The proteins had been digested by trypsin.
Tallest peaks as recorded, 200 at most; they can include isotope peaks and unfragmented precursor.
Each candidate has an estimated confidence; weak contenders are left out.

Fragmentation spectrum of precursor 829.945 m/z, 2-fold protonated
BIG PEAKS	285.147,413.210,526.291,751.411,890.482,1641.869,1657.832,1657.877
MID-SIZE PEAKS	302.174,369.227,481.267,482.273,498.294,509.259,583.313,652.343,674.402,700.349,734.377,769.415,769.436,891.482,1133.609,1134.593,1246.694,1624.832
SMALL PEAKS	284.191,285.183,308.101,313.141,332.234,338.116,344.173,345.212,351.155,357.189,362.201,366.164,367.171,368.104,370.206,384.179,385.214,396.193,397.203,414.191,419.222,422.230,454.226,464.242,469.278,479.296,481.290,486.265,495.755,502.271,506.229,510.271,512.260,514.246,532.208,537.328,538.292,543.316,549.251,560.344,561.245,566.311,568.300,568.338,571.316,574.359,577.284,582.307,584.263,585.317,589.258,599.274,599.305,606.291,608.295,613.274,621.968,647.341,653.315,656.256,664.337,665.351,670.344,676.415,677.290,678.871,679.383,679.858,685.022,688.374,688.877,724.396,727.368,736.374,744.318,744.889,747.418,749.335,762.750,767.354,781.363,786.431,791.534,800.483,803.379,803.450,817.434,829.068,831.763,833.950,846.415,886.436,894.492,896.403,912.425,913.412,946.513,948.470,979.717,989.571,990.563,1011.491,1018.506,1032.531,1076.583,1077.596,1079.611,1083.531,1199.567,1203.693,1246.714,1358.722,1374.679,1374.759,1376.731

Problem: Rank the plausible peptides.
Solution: (cam)-LNQIGSVSETLEAIK [90%]

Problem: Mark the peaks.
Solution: 385.21 [a3] | 396.19 [b3-NH3] | 413.21 [b3] | 486.27 [y9-H2O^2] | 526.29 [b4] | 583.31 [b5] | 652.34 [b6-H2O] | 653.32 [b6-NH3] | 670.34 [b6] | 674.40 [y6] | 678.87 [y13-H2O^2] | 736.37 [y14-NH3^2] | 744.89 [y14^2] | 751.41 [b7-H2O] | 769.42 [b7] | 786.43 [y7-NH3] | 803.45 [y7] | 890.48 [y8] | 891.48 [y8 isotope] | 989.57 [y9] | 1076.58 [y10] | 1077.60 [y10 isotope] | 1133.61 [y11] | 1246.69 [y12] | 1374.76 [y13]

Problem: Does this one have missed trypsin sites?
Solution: No missed cleavages.

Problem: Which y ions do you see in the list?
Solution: y6, y7, y8, y9, y10, y11, y12, y13 and y14.